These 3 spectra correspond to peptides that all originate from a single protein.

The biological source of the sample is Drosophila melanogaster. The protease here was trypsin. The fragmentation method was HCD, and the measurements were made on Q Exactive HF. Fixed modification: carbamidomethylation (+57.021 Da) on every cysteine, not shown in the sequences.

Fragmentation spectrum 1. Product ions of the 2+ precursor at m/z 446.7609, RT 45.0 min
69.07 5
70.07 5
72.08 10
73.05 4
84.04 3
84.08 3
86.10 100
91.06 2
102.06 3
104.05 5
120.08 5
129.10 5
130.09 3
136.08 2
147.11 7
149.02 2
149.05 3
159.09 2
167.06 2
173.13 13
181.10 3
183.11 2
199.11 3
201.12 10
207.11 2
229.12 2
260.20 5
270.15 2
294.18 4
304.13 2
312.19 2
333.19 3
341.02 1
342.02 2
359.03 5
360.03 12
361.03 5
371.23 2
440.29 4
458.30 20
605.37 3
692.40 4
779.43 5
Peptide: ISSFPTIK
Probability: 99%
Runners-up: -
Annotation: 86.10 (imm L/I), 458.30 (y4), 173.13 (a2), 201.12 (b2), 147.11 (y1), 779.43 (y7), 120.08 (imm F), 260.20 (y2), 129.10 (y1-H2O), 70.07 (imm P), 440.29 (y4-H2O), 692.40 (y6), 294.18 (y5-H2O 2+), 130.09 (y1-NH3), 181.10 (internal PT-H2O), 84.08 (imm K-NH3), 199.11 (internal PT), 605.37 (y5), 312.19 (internal PTI), 270.15 (b3-H2O), 183.11 (b2-H2O)

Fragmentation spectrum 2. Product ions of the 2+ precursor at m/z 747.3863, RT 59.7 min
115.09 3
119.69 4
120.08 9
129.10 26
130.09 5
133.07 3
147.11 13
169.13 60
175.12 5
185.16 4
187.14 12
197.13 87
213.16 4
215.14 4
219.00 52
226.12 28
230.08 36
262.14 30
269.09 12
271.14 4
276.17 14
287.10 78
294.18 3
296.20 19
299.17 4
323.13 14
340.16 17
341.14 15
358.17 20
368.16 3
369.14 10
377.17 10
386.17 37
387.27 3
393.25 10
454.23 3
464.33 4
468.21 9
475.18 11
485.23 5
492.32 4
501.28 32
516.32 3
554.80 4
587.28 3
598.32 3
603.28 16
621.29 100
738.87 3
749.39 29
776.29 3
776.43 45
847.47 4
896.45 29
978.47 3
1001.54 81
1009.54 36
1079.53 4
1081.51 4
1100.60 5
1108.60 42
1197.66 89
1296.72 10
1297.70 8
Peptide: DNGVVLFKPFDDK
Probability: 99%
Runners-up: -
Annotation: 621.29 (y5), 287.10 (b3), 1108.60 (y9), 386.17 (b4), 1009.54 (y8), 230.08 (b2), 262.14 (y2), 896.45 (y7), 749.39 (y6), 129.10 (y1-H2O), 358.17 (a4), 603.28 (y5-H2O), 276.17 (internal FK), 147.11 (y1), 269.09 (b3-H2O), 475.18 (internal PFDD), 377.17 (y3), 369.14 (b4-NH3), 468.21 (b5-NH3), 120.08 (imm F), 485.23 (b5), 130.09 (y1-NH3), 213.16 (internal VL), 271.14 (internal NGV), 185.16 (internal VL-CO), 554.80 (y9 2+), 368.16 (b4-H2O), 598.32 (b6), 738.87 (p-NH3 2+)
Probably co-isolated: VPVPVPQPYEVIR (2+, m/z 746.93): 175.12 (y1), 197.13 (b2), 296.20 (b3), 387.27 (y3), 393.25 (b4), 492.32 (b5), 776.43 (y6), 1001.54 (y8), 1100.60 (y9), 1197.66 (y10)

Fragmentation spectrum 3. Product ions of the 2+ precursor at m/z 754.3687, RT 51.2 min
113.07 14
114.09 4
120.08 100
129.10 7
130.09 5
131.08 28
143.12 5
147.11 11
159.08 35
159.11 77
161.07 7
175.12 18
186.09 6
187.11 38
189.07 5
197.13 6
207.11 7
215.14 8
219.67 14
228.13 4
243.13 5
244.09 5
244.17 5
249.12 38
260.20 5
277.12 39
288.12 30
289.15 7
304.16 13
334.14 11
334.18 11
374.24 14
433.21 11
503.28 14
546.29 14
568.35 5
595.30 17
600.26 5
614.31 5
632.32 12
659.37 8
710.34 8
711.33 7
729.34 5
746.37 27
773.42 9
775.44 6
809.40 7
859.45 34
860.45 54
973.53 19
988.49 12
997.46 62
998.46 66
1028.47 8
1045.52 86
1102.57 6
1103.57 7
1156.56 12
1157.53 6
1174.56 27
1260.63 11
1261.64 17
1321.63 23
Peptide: SVFEGELNEENLK
Probability: 99%
Runners-up: -
Annotation: 120.08 (imm F), 1045.52 (y9), 159.11 (a2), 277.12 (internal FE), 187.11 (b2), 249.12 (internal FE-CO), 859.45 (y7), 746.37 (y6), 1174.56 (y10), 1321.63 (y11), 503.28 (y4), 374.24 (y3), 632.32 (y5), 988.49 (y8), 334.14 (internal FEG), 147.11 (y1), 433.21 (internal VFEG), 334.18 (b3), 215.14 (internal EL-CO), 129.10 (y1-H2O), 1157.53 (y10-NH3), 244.09 (internal NE), 260.20 (y2), 130.09 (y1-NH3), 729.34 (y6-NH3), 614.31 (y5-H2O), 243.13 (internal EL), 228.13 (internal LN)

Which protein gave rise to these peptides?
Protein disulfide-isomerase (Pdi, P54399).

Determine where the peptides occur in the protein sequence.
DNGVVLFKPFDDK (200-212), SVFEGELNEENLK (214-226), ISSFPTIK (437-444).

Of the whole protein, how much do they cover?
In residues: 34 of 496, or 7%.